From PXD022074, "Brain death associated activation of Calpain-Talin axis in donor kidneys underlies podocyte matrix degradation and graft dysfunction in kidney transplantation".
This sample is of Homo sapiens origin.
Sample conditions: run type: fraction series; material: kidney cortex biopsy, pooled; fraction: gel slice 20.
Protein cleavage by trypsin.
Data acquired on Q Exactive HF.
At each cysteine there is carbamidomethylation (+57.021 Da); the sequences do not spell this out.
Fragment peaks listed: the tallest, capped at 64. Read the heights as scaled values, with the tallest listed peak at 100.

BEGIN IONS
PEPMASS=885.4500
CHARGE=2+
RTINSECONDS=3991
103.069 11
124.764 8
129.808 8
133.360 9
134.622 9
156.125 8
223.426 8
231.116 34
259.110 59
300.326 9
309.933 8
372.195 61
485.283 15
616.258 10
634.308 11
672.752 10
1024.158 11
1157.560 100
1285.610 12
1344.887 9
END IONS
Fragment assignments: 1157.56 = y11; 1285.61 = y12 +Q; 259.11 = b2 +[+26.0157]-TM; 372.20 = b3 +L; 485.28 = b4 +L; 634.31 = y12-H2O 2+; 231.12 = a2
Putative IDs: {"[+26.0157]-TMLLQPAGSLGSYSYR": "35%"}